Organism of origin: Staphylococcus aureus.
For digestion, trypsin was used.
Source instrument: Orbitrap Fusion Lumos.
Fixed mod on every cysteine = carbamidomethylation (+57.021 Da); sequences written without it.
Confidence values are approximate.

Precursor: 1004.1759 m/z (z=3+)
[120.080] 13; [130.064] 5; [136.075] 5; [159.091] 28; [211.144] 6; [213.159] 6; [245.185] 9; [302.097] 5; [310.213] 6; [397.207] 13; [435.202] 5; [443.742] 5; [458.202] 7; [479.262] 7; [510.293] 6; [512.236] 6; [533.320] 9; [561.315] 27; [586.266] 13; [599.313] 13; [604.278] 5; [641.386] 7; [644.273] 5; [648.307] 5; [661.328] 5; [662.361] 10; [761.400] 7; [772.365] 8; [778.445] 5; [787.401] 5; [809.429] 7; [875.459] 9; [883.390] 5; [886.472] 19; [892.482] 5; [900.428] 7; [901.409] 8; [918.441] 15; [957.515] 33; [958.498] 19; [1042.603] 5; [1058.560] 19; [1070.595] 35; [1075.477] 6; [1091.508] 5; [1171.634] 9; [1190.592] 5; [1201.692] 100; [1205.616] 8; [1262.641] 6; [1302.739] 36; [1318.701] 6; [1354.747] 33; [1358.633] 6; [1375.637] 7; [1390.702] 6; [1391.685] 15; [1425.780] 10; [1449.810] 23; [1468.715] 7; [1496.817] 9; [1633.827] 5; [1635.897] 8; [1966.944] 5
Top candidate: GATCTISNIGSAGGQWFTPVINHPEVAIL
Match confidence: 90%
Mods: only the fixed ones
Calculated mass: 3009.5018 Da
Mass error: +1.3 ppm
Intensity explained: 48%
Bonds covered: 10 of 28
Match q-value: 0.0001
Peptide ends: one end was not made by the enzyme
Stretches of unproven order: G1-I6, S7-I9, G10-Q15, P19-I21, P24-A27
Peak labels:
[120.080] 13 <immonium F>; [130.064] 5 <unassigned>; [136.075] 5 <unassigned>; [159.091] 28 <immonium W>; [211.144] 6 <unassigned>; [213.159] 6 <int(VI)>; [245.185] 9 <y2+>; [302.097] 5 <unassigned>; [310.213] 6 <int(PVI)>; [397.207] 13 <int(PEVA)>; [435.202] 5 <int(WFT)>; [443.742] 5 <unassigned>; [458.202] 7 <unassigned>; [479.262] 7 <unassigned>; [510.293] 6 <int(PEVAI)>; [512.236] 6 <unassigned>; [533.320] 9 <unassigned>; [561.315] 27 <int(PVINH)>; [586.266] 13 <b6-H2O+>; [599.313] 13 <unassigned>; [604.278] 5 <b6+>; [641.386] 7 <y6+>; [644.273] 5 <unassigned>; [648.307] 5 <unassigned>; [661.328] 5 <unassigned>; [662.361] 10 <unassigned>; [761.400] 7 <unassigned>; [772.365] 8 <unassigned>; [778.445] 5 <y7+>; [787.401] 5 <unassigned>; [809.429] 7 <unassigned>; [875.459] 9 <y8-NH3+>; [883.390] 5 <unassigned>; [886.472] 19 <unassigned>; [892.482] 5 <y8+>; [900.428] 7 <b9-H2O+>; [901.409] 8 <b9-NH3+>; [918.441] 15 <b9+>; [957.515] 33 <unassigned>; [958.498] 19 <unassigned>; [1042.603] 5 <unassigned>; [1058.560] 19 <unassigned>; [1070.595] 35 <unassigned>; [1075.477] 6 <unassigned>; [1091.508] 5 <unassigned>; [1171.634] 9 <unassigned>; [1190.592] 5 <unassigned>; [1201.692] 100 <y11+>; [1205.616] 8 <unassigned>; [1262.641] 6 <unassigned>; [1302.739] 36 <y12+>; [1318.701] 6 <unassigned>; [1354.747] 33 <unassigned>; [1358.633] 6 <unassigned>; [1375.637] 7 <b15+>; [1390.702] 6 <unassigned>; [1391.685] 15 <unassigned>; [1425.780] 10 <unassigned>; [1449.810] 23 <y13+>; [1468.715] 7 <unassigned>; [1496.817] 9 <unassigned>; [1633.827] 5 <unassigned>; [1635.897] 8 <y14+>; [1966.944] 5 <unassigned>